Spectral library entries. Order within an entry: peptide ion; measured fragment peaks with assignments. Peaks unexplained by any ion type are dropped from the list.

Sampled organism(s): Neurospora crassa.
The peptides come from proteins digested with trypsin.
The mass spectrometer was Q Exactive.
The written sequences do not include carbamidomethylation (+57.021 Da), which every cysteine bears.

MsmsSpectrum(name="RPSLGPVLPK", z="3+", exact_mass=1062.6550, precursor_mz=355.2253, peak_mz=[112.087, 129.103, 130.087, 147.113, 226.155, 237.134, 244.166, 254.160, 277.190, 323.184, 339.240, 341.194, 357.250, 426.283, 454.278, 456.320, 511.300, 610.391], intensity=[12, 95, 38, 57, 24, 7, 100, 28, 11, 26, 7, 49, 24, 28, 13, 13, 46, 8], annotation=["Imm-R-NH3", "y1-H2O", "y1-NH3", "y1", "y2-H2O", "b2-NH3", "y2", "b2", "y5^2+", "b3-H2O", "y3-H2O", "b3", "y3", "a4", "b4", "y4", "b5", "y6"])
P(correct): 99%

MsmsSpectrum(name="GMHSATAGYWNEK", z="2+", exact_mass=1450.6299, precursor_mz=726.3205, peak_mz=[110.072, 129.103, 130.087, 136.076, 147.113, 159.092, 197.103, 225.099, 258.145, 276.156, 301.130, 308.118, 326.129, 373.173, 390.199, 395.146, 413.157, 466.189, 484.198, 559.248, 567.230, 576.279, 632.288, 713.305, 796.363, 876.369, 968.448], intensity=[100, 29, 17, 13, 23, 18, 2, 16, 10, 8, 3, 32, 23, 9, 13, 3, 9, 9, 4, 2, 3, 16, 3, 5, 4, 3, 3], annotation=["Imm-H", "y1-H2O", "y1-NH3", "Imm-Y", "y1", "Imm-W", "internal HS-CO", "internal HS", "y2-H2O", "y2", "internal WN", "b3-H2O", "b3", "y3-NH3", "y3", "b4-H2O", "b4", "b5-H2O", "b5", "y4-NH3", "b6-H2O", "y4", "y11^2+", "b8", "y6", "b9", "y8"])
P(correct): 99%

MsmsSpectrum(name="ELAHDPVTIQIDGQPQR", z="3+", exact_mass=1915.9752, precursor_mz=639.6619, peak_mz=[101.072, 102.056, 110.072, 158.093, 175.120, 215.139, 226.119, 324.133, 383.203, 400.231, 462.241, 548.249, 566.257, 585.311, 700.339, 762.375, 813.425, 845.415, 863.420, 923.462, 924.452, 941.478], intensity=[42, 8, 86, 15, 73, 23, 19, 18, 34, 51, 8, 51, 50, 100, 72, 25, 51, 44, 9, 16, 22, 29], annotation=["Imm-Q", "a1", "Imm-H", "y1-NH3", "y1", "a2", "b4^2+", "internal AHD", "y3-NH3", "y3", "y8-H2O^2+", "b5-H2O", "b5", "y5", "y6", "b7", "y7", "b8-H2O", "b8", "y8-H2O", "y8-NH3", "y8"])
P(correct): 99%

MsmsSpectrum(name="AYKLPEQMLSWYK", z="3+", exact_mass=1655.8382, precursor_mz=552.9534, peak_mz=[101.072, 102.056, 104.053, 129.103, 130.086, 136.076, 147.113, 159.092, 183.150, 199.108, 207.113, 211.144, 217.137, 227.103, 235.107, 245.131, 246.125, 274.118, 292.165, 310.177, 332.165, 355.161, 363.204, 405.250, 437.183, 458.278, 476.287, 486.201, 496.259, 582.771, 583.287, 591.285, 599.284, 696.373, 702.377, 827.416, 830.432, 938.451, 955.456, 1181.579], intensity=[16, 6, 27, 100, 16, 88, 23, 35, 5, 10, 52, 5, 7, 17, 9, 5, 6, 19, 14, 36, 4, 24, 4, 7, 3, 9, 26, 6, 13, 5, 32, 5, 4, 21, 6, 12, 6, 9, 3, 8], annotation=["Imm-Q", "Imm-E", "Imm-M", "y1-H2O", "y1-NH3", "Imm-Y", "y1", "Imm-W", "internal LP-CO", "internal PE-CO", "a2", "internal LP", "internal ML-CO", "internal PE", "b2", "internal ML", "internal SW-CO", "internal SW", "y2-H2O", "y2", "internal MLS", "internal PEQ", "b3", "internal YKL", "internal SWY", "b4-H2O", "b4", "internal PEQM", "y3", "y9-NH3^2+", "y4", "y9^2+", "internal PEQML", "y5", "b6", "y6", "b7", "y7-NH3", "y7", "y9"])
P(correct): 99%

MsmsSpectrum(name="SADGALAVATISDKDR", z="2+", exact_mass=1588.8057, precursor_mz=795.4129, peak_mz=[131.082, 158.092, 159.076, 173.057, 175.119, 242.150, 244.093, 274.103, 313.115, 313.187, 315.128, 374.168, 384.150, 402.162, 418.242, 487.250, 497.237, 515.245, 568.272, 586.284, 620.298, 715.375, 834.431, 887.448, 905.469, 1004.536, 1075.577, 1188.668], intensity=[17, 7, 23, 4, 55, 5, 30, 13, 20, 6, 6, 6, 48, 30, 41, 5, 26, 6, 15, 6, 20, 4, 40, 5, 100, 74, 82, 30], annotation=["a2", "y1-NH3", "b2", "internal DG", "y1", "internal GAL", "internal ADG", "b3", "b4-H2O", "internal GALA", "internal ADGA", "a5", "b5-H2O", "b5", "y3", "a6", "b6-H2O", "b6", "b7-H2O", "b7", "y5", "y6-H2O", "y7", "y8-H2O", "y8", "y9", "y10", "y11"])
P(correct): 99%

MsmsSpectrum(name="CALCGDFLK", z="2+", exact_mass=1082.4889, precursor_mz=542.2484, peak_mz=[120.081, 129.103, 130.086, 133.043, 147.113, 157.133, 185.129, 204.080, 218.060, 232.075, 246.127, 260.198, 274.123, 320.125, 333.087, 345.159, 407.266, 433.208, 446.170, 480.156, 579.314, 659.223, 722.315, 739.345, 852.432, 923.458], intensity=[44, 43, 28, 42, 36, 10, 4, 100, 5, 49, 6, 17, 9, 14, 40, 20, 17, 6, 9, 14, 18, 4, 4, 29, 20, 5], annotation=["Imm-F", "y1-H2O", "y1-NH3", "a1", "y1", "internal AL-CO", "internal AL", "a2", "internal CG", "b2", "internal LC-CO", "y2", "internal LC", "internal GDF", "internal CGD", "b3", "y3", "internal GDFL", "internal LCGD", "internal CGDF", "y5", "b6-H2O", "y6-NH3", "y6", "y7", "y8"])
P(correct): 90%